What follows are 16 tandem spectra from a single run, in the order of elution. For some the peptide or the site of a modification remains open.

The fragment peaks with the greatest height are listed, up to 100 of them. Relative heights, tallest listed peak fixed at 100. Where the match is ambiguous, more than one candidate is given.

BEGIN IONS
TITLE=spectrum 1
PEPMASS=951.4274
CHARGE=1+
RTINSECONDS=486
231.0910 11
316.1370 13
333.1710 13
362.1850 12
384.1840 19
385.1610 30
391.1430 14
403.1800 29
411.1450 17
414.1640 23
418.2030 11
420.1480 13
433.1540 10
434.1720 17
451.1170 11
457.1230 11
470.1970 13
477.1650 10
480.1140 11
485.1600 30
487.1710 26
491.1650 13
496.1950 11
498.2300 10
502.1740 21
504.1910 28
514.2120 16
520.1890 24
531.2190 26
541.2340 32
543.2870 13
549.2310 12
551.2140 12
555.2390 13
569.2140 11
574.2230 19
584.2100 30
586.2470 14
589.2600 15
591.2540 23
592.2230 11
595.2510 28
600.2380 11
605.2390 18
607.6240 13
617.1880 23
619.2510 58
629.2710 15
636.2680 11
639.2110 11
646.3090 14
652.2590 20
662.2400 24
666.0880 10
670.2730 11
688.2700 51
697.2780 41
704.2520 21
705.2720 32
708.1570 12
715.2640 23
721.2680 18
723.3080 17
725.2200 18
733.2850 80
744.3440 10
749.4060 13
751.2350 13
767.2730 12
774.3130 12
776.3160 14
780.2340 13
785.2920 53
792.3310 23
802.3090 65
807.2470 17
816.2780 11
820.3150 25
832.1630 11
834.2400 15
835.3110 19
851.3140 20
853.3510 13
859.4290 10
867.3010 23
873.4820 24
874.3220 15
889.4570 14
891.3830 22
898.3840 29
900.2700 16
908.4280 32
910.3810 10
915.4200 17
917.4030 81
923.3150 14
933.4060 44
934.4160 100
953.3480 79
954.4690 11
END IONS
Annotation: 333.1710 (y(3)), 549.2310 (y(5)), 636.2680 (y(6)), 723.3080 (y(7)), 316.1370 (b(3)), 403.1800 (b(4)), 619.2510 (b(6)), 733.2850 (b(7)), 820.3150 (b(8)), 531.2190 (y(5)-H2O), 705.2720 (y(7)-H2O), 835.3110 (y(8)-NH3), 385.1610 (b(4)-H2O), 514.2120 (b(5)-H2O), 715.2640 (b(7)-H2O), 802.3090 (b(8)-H2O), 591.2540 (a(6)), 792.3310 (a(8)), 933.4060 (prec-H2O), 934.4160 (prec-NH3), 391.1430 (SSES internal), 433.1540 (ESSE internal)
Proposed sequence: VESSESNSL, 0.95

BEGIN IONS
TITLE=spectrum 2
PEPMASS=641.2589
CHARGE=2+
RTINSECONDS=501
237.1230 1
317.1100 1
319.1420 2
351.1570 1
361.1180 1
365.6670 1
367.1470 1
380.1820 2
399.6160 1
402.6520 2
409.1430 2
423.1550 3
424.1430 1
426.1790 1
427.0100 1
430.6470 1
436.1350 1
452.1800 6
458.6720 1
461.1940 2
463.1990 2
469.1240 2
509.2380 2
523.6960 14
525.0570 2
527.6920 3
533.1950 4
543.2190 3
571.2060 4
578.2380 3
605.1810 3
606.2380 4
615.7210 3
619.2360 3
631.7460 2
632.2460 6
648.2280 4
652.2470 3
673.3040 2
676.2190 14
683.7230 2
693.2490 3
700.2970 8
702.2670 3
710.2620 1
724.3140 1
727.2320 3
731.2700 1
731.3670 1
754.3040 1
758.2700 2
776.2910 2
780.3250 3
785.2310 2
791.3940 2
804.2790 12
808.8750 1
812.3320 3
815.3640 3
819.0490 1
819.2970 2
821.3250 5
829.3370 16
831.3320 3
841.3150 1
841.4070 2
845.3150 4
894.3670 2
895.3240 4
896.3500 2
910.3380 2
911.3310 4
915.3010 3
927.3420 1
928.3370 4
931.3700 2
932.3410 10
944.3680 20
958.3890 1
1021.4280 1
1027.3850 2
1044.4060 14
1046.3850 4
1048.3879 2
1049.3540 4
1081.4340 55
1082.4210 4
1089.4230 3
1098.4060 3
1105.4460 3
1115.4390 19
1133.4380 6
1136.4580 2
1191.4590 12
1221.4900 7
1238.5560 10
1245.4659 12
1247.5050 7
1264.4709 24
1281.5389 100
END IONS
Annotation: no assignments
Proposed sequence: unidentified

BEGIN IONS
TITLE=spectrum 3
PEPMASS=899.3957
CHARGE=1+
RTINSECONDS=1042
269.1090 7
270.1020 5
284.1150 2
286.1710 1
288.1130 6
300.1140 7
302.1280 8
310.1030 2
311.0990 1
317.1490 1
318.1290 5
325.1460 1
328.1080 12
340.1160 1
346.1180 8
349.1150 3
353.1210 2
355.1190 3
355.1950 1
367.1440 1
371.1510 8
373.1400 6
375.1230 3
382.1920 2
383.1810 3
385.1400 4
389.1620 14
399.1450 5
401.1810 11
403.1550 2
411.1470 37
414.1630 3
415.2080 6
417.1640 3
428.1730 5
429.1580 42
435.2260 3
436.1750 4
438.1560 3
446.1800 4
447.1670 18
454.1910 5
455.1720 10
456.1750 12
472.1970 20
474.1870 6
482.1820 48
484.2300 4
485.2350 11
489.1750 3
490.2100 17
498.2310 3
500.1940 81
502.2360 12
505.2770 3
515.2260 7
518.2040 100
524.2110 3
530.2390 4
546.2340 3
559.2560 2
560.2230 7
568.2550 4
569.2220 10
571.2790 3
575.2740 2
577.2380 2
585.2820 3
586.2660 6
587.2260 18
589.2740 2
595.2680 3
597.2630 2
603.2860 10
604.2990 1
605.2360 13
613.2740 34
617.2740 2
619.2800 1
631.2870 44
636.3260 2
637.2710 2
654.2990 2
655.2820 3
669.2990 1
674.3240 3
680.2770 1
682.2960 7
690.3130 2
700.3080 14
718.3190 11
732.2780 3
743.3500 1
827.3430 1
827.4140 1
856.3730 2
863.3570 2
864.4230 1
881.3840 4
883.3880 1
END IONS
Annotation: 269.1090 (y(2)), 382.1920 (y(3)), 669.2990 (y(6)), 346.1180 (b(3)), 447.1670 (b(4)), 518.2040 (b(5)), 631.2870 (b(6)), 718.3190 (b(7)), 435.2260 (y(4)-H2O), 429.1580 (b(4)-H2O), 500.1940 (b(5)-H2O), 613.2740 (b(6)-H2O), 700.3080 (b(7)-H2O), 318.1290 (a(3)), 490.2100 (a(5)), 603.2860 (a(6)), 690.3130 (a(7)), 881.3840 (prec-H2O), 270.1020 (DTA-H2O internal), 286.1710 (TAI internal), 288.1130 (DTA internal), 389.1620 (TDTA internal), 604.2990 (a(6) isotope)
Proposed sequence: ETDTAISY, 0.95

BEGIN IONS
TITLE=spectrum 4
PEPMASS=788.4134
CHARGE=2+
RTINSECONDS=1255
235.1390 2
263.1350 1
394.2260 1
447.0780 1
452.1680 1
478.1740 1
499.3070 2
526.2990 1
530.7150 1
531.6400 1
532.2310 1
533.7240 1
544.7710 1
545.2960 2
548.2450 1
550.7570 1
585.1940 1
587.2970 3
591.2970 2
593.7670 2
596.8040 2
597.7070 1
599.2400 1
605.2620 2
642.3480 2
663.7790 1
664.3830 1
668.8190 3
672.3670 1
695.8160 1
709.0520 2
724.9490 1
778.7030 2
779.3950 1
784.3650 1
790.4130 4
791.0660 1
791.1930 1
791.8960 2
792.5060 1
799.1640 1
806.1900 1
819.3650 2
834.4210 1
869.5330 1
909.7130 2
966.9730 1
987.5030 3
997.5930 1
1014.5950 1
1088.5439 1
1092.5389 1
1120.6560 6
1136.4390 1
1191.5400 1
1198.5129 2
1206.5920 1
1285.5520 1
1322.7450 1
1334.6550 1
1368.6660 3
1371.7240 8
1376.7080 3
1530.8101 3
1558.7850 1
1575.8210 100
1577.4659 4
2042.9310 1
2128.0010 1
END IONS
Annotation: no assignments
Proposed sequence: unknown

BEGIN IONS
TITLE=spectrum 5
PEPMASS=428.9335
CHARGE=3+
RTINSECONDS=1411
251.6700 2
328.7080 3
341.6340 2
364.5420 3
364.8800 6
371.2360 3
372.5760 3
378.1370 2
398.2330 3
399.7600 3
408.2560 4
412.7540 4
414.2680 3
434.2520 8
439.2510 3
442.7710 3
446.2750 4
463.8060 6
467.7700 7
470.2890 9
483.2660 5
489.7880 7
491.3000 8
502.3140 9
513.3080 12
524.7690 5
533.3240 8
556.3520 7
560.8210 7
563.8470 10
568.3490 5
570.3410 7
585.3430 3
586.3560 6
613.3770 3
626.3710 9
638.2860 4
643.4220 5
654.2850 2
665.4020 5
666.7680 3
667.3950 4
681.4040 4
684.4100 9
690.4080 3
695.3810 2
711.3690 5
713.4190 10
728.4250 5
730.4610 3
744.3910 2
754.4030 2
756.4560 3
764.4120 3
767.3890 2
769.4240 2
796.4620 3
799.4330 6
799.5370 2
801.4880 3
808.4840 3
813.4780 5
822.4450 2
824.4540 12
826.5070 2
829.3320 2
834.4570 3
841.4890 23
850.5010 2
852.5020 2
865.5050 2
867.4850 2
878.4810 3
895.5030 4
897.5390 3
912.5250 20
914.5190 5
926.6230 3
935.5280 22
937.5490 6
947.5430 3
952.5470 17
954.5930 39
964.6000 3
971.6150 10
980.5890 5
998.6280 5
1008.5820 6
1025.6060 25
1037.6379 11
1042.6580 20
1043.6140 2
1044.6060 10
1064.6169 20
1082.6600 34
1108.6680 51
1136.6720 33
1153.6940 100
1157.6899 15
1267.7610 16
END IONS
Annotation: no assignments
Proposed sequence: not identified

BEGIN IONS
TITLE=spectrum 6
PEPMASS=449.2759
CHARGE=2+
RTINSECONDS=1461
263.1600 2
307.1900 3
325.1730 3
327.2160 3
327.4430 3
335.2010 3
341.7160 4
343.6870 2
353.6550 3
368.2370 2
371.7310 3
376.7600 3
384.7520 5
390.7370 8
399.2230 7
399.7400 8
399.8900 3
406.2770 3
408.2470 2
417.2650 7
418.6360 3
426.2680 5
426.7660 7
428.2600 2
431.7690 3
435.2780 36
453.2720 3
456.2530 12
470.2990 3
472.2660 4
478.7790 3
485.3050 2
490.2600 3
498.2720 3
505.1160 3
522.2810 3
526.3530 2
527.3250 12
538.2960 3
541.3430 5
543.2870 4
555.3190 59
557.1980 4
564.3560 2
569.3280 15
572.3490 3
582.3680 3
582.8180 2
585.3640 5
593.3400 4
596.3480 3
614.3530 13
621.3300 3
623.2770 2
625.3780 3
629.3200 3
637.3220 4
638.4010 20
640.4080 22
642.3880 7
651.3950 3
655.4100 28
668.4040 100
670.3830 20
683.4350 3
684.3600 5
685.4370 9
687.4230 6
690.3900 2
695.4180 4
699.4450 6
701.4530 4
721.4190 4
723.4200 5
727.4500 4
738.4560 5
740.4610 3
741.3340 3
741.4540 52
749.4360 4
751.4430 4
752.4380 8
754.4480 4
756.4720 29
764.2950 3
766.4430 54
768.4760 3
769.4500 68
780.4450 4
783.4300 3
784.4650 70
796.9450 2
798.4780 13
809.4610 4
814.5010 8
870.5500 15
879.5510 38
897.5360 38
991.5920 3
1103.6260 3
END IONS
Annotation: no assignments
Proposed sequence: unidentified

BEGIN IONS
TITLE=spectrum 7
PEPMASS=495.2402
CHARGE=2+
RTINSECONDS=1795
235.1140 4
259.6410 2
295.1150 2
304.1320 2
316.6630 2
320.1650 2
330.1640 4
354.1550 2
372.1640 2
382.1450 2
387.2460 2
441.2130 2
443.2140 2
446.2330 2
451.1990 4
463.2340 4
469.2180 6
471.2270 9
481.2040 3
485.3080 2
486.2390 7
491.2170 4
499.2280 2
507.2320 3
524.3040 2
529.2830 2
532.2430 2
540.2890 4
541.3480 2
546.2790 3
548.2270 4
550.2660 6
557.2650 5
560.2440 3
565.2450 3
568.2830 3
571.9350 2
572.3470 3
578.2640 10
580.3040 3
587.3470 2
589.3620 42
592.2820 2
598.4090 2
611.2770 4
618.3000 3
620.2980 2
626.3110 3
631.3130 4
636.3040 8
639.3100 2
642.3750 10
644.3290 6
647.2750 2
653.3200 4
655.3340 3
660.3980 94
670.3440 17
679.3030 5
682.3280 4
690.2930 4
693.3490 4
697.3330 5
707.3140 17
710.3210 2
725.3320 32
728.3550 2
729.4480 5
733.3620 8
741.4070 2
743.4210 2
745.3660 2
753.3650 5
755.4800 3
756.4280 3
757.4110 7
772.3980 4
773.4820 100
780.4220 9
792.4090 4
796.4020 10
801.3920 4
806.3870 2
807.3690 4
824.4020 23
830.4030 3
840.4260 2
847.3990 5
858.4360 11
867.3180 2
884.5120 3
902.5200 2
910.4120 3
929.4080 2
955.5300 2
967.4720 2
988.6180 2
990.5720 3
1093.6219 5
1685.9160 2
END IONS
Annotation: 636.3040 (y(5)), 733.3620 (y(6)), 847.3990 (y(7)), 578.2640 (b(6)), 725.3320 (b(7)), 824.4020 (b(8)), 618.3000 (y(5)-H2O), 560.2440 (b(6)-H2O), 707.3140 (b(7)-H2O), 354.1550 (b(7)-H2O++), 806.3870 (b(8)-H2O), 807.3690 (b(8)-NH3), 550.2660 (a(6)), 697.3330 (a(7)), 796.4020 (a(8)), 486.2390 (prec-H2O++), 372.1640 (HSF internal), 469.2180 (PHSF internal), 471.2270 (HSFV internal), 568.2830 (PHSFV internal)
Proposed sequence: AANPHSFVF, 0.99

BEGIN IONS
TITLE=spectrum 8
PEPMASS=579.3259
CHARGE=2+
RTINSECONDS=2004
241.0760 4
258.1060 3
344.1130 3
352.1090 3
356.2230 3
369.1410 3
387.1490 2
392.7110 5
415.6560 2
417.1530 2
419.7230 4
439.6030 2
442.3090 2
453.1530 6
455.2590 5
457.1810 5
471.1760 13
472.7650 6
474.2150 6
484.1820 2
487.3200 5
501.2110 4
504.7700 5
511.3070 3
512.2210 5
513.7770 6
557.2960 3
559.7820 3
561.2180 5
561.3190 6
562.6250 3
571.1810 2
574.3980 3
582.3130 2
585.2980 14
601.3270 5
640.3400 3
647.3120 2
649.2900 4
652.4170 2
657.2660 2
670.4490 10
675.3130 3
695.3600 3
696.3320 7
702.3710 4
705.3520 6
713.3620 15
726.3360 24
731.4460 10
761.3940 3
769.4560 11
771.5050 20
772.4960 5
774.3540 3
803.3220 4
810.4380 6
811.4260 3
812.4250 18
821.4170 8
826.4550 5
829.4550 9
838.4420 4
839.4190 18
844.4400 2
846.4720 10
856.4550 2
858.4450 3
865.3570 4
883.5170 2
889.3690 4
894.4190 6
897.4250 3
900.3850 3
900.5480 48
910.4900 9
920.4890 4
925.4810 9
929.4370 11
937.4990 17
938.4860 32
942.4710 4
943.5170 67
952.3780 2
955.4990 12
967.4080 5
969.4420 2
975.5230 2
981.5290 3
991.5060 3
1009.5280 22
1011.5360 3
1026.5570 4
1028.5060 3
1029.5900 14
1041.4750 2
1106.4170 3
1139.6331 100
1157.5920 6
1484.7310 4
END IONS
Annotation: 670.4490 (y(6)), 771.5050 (y(7)), 900.5480 (y(8)), 1029.5900 (y(9)), 258.1060 (b(2)), 387.1490 (b(3)), 856.4550 (b(7)), 955.4990 (b(8)), 1026.5570 (b(9)), 513.7770 (b(9)++), 883.5170 (y(8)-NH3), 241.0760 (b(2)-NH3), 369.1410 (b(3)-H2O), 471.1760 (b(4)-NH3), 726.3360 (b(6)-NH3), 838.4420 (b(7)-H2O), 839.4190 (b(7)-NH3), 419.7230 (b(7)-H2O++), 937.4990 (b(8)-H2O), 938.4860 (b(8)-NH3), 1009.5280 (b(9)-NH3), 504.7700 (b(9)-H2O++), 772.4960 (y(7) isotope)
Proposed sequence: QEETVRIVAL, 0.98
Another precursor seems to contribute: SEPDMIKQVL, charge 2, m/z 580.30; its peaks: 487.3200 (y(4)), 731.4460 (y(6)), 846.4720 (y(7)), 929.4370 (b(8)), 943.5170 (y(8)), 1028.5060 (b(9))

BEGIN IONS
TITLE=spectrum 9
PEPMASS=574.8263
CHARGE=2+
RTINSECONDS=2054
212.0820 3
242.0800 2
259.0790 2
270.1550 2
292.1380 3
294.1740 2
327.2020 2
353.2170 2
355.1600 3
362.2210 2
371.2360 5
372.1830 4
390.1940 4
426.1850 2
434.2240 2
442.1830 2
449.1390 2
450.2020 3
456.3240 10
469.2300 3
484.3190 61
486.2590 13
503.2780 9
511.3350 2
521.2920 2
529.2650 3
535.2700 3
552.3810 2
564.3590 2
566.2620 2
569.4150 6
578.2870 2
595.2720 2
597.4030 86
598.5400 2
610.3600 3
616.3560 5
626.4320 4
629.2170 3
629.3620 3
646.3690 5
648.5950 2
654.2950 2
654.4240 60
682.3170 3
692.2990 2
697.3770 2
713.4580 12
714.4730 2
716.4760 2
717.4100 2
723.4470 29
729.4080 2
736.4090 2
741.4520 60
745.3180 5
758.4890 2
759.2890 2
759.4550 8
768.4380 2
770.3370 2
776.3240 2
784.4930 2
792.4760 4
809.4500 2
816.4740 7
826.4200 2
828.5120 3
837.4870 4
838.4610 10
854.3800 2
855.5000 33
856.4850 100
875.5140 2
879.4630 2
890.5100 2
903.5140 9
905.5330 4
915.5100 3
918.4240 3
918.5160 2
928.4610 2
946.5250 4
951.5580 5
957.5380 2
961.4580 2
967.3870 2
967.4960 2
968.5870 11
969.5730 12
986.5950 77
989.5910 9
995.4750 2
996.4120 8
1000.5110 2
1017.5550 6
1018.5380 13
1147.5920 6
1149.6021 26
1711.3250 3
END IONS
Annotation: no assignments
Proposed sequence: no reliable match

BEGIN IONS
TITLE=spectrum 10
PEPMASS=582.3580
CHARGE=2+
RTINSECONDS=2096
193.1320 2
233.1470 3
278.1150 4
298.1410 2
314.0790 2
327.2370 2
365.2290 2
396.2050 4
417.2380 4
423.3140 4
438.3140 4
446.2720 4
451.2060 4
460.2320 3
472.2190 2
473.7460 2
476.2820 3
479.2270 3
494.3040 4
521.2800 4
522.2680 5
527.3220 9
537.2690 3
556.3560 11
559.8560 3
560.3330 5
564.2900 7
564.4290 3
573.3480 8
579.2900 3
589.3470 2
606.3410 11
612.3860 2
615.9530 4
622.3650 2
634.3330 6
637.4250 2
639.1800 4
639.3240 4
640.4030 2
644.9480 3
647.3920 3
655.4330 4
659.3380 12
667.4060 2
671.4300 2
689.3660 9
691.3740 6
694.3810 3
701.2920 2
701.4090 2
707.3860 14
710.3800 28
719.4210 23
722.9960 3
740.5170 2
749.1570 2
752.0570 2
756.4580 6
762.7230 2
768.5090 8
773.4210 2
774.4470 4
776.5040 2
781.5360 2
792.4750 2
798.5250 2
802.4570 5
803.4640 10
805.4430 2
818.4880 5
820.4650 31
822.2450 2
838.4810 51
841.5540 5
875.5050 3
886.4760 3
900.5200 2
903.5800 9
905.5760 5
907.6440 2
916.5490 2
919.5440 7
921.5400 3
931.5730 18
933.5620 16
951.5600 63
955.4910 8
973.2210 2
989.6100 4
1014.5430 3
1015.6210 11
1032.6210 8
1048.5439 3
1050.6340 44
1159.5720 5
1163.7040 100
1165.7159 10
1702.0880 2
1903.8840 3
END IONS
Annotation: 233.1470 (y(2)), 396.2050 (y(3)), 710.3800 (y(5)), 838.4810 (y(6)), 951.5600 (y(7)), 476.2820 (y(7)++), 1050.6340 (y(8)), 768.5090 (b(6)), 931.5730 (b(7)), 1032.6210 (b(8)), 564.2900 (y(4)-H2O), 820.4650 (y(6)-H2O), 933.5620 (y(7)-H2O), 564.4290 (b(5)-H2O), 740.5170 (a(6)), 903.5800 (a(7)), 573.3480 (prec-H2O++), 1163.7040 (prec), 556.3560 (LKKW internal), 579.2900 (KWYT internal), 606.3410 (KKWY internal)
Proposed sequence: IVLKKWYTI, 0.98

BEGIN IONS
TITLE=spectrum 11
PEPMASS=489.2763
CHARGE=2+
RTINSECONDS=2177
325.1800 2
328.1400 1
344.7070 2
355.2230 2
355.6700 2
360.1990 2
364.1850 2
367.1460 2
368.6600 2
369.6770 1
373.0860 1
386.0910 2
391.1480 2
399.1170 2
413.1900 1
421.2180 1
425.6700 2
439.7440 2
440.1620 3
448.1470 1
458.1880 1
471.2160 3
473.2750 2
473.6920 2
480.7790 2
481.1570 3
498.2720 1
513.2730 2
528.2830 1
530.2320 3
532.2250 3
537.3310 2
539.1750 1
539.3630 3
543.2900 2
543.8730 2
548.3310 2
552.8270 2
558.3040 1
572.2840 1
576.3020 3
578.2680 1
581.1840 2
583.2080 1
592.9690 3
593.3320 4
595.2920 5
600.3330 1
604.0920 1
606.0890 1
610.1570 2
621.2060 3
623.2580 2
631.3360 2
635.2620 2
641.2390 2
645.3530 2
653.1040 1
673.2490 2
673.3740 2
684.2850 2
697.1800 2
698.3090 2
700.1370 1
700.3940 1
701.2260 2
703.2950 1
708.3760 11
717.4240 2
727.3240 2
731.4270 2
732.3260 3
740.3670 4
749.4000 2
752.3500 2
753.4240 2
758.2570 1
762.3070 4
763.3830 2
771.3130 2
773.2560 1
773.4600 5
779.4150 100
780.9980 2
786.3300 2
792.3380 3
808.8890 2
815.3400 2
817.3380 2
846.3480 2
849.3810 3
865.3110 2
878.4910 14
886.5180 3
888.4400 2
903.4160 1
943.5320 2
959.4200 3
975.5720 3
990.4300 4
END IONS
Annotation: 595.2920 (y(4)), 708.3760 (y(5)), 779.4150 (y(6)), 878.4910 (y(7)), 439.7440 (y(7)++), 539.3630 (b(5)), 773.4600 (b(7)), 578.2680 (y(4)-NH3)
Proposed sequence: VVALRYAW, 0.95

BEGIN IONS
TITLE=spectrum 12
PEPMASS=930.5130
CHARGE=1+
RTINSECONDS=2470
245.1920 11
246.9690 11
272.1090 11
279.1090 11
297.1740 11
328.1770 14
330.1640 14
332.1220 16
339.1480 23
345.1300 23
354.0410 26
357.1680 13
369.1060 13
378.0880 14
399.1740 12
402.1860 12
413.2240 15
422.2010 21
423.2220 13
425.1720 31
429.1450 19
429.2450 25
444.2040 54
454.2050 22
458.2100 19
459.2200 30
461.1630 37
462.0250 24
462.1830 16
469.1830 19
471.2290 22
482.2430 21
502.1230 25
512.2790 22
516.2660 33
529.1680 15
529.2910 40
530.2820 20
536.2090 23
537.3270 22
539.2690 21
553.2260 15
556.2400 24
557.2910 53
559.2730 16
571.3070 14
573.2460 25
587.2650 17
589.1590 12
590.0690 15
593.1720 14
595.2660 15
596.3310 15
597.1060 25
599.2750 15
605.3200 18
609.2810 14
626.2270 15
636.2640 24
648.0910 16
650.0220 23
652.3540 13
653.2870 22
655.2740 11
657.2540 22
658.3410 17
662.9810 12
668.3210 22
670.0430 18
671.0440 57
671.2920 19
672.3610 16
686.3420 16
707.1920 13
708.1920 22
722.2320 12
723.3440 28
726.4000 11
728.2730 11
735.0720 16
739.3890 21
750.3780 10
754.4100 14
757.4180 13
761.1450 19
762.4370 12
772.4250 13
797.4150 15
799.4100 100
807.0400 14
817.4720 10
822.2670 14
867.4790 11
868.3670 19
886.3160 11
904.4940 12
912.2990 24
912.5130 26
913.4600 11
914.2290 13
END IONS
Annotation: 245.1920 (y(2)), 330.1640 (b(3)), 458.2100 (b(5)), 557.2910 (b(6)), 686.3420 (b(7)), 799.4100 (b(8)), 539.2690 (b(6)-H2O), 668.3210 (b(7)-H2O), 529.2910 (a(6)), 658.3410 (a(7)), 912.5130 (prec-H2O), 913.4600 (prec-NH3)
Proposed sequence: LESGAVELL, 0.85

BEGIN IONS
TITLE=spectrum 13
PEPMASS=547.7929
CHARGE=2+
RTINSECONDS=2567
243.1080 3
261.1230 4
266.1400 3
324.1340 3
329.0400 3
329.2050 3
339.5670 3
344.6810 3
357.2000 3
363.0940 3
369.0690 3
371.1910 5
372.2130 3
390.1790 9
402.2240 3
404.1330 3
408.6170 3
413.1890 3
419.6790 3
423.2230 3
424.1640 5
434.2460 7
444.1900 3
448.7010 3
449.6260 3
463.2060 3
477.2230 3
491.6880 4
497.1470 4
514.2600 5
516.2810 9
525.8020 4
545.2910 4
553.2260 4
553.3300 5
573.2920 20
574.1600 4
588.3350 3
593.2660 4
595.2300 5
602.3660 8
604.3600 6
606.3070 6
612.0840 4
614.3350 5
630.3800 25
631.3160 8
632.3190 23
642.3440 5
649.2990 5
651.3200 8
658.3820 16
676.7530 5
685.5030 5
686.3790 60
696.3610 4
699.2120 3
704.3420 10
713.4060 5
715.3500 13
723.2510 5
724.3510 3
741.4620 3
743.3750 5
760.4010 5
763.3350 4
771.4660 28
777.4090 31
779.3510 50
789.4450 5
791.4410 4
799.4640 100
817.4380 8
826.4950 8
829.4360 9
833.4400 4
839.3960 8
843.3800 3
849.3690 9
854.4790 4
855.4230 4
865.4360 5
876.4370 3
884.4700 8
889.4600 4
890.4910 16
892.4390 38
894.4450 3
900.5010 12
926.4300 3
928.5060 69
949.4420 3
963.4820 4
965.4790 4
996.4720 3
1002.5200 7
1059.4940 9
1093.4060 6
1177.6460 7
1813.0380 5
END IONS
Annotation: no assignments
Proposed sequence: unknown

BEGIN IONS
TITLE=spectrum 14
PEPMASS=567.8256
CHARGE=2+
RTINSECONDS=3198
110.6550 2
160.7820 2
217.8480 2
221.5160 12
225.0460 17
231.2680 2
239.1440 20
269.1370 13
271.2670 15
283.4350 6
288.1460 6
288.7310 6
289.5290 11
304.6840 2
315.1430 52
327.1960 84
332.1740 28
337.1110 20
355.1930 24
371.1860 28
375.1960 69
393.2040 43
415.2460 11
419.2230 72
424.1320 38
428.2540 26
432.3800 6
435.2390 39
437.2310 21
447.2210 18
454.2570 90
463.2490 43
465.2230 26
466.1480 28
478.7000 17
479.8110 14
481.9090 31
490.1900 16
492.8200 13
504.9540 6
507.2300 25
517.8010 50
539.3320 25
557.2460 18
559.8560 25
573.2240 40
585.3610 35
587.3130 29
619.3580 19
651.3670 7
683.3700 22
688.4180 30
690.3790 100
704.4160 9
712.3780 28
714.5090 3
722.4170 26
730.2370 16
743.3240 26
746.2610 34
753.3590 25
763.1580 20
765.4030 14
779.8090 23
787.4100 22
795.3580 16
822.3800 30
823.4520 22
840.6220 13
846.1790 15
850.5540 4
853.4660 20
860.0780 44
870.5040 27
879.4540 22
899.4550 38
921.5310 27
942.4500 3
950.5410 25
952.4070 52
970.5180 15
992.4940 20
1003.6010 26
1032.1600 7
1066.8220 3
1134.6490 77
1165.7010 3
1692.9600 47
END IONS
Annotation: no assignments
Proposed sequence: no reliable match

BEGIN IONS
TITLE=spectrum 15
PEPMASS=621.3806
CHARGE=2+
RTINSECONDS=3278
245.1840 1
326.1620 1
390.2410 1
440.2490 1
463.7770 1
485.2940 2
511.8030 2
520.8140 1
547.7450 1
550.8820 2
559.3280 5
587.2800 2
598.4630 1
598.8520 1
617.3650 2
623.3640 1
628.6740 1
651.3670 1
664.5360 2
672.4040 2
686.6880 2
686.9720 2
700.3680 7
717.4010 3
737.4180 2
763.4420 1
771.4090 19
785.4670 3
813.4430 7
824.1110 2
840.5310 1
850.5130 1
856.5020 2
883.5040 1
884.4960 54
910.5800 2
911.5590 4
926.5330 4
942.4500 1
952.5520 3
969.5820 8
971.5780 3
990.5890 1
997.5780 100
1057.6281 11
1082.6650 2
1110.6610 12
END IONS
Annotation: 245.1840 (y(2)), 910.5800 (y(8)), 1057.6281 (y(9)), 559.3280 (b(5)), 771.4090 (b(7)), 884.4960 (b(8)), 997.5780 (b(9)), 1110.6610 (b(10)), 520.8140 (y(9)-NH3++), 856.5020 (a(8)), 969.5820 (a(9)), 1082.6650 (a(10))
Proposed sequence: ALFARPDLLLL, 0.95

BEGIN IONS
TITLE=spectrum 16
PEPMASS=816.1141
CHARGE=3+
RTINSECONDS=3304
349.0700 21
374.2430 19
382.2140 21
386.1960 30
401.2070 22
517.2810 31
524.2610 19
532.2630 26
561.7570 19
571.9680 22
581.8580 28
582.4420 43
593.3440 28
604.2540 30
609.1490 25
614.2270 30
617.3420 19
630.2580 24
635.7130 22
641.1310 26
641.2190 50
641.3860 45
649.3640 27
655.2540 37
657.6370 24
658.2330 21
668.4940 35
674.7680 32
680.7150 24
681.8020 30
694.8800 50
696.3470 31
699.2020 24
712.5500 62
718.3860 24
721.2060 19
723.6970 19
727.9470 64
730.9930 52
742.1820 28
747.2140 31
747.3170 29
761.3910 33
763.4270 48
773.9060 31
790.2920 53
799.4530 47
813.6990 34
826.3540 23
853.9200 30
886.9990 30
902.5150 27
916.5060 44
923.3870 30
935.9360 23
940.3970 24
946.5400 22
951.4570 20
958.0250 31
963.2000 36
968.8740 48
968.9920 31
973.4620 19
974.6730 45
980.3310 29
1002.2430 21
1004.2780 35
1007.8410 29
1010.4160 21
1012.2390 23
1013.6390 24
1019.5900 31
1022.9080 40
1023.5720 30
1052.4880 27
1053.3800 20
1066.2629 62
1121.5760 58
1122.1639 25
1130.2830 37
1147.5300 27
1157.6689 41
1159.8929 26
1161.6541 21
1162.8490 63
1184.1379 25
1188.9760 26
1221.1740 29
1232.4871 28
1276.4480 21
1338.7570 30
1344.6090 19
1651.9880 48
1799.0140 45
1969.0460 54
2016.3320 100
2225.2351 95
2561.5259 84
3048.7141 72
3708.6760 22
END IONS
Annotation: no assignments
Proposed sequence: unknown

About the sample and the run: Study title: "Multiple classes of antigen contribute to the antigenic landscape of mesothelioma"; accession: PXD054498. The material is from Homo sapiens. Experimental condition: material: pleural effusion cells; clinical group: epithelioid malignant pleural mesothelioma; extract: HLA class I peptides (W6/32 immunoprecipitation). These are peptides measured without any protease digest. Acquired on Bruker Daltonics timsTOF series.